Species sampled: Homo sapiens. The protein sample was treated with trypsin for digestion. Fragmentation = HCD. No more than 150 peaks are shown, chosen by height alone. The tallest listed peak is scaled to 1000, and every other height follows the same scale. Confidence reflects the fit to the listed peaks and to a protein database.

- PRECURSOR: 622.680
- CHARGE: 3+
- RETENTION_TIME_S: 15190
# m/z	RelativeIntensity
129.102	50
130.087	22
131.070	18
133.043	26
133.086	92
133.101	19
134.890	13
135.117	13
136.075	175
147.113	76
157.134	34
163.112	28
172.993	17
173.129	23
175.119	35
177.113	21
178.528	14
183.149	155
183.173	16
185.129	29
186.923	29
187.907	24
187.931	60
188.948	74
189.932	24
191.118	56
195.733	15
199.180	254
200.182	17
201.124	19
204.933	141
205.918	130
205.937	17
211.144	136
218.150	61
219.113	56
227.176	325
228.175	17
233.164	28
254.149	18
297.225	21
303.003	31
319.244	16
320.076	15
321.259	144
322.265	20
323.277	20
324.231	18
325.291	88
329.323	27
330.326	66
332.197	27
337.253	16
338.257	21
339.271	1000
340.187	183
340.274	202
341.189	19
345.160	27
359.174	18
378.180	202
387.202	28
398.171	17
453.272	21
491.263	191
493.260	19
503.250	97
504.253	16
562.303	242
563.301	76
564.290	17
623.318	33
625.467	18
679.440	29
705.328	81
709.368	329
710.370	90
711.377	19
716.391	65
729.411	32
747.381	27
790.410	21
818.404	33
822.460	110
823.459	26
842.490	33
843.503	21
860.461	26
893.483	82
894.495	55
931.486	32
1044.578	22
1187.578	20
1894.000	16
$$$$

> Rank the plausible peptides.
1. LLLPLEYMAIFALC(cam)AK, confident

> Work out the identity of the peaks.
* 147.113 = y1
* 218.150 = y2
* 378.180 = y3
* 491.263 = y4
* 562.303 = y5
* 709.368 = y6
* 822.460 = y7
* 893.483 = y8
* 1187.578 = y10
* 227.176 = b2
* 679.440 = b6
* 842.490 = b7
* 1044.578 = b9
* 129.102 = y1-H2O
* 130.087 = y1-NH3
* 201.124 = y2-NH3
* 199.180 = a2
* 324.231 = internal LLP
* 332.197 = internal AIF
* 340.187 = internal PLE
* 345.160 = internal ALC(cam)
* 453.272 = internal LPLE
* 503.250 = internal PLEY
* 705.328 = internal PLEYMA
* 133.043 = immonium C(cam)
* 136.075 = immonium Y
* 200.182 = a2 isotope
* 341.189 = internal PLE isotope
* 504.253 = internal PLEY isotope
* 563.301 = y5 isotope
* 710.370 = y6 isotope
* 711.377 = y6 2nd isotope
* 823.459 = y7 isotope

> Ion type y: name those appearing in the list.
y1, y2, y3, y4, y5, y6, y7, y8 and y10.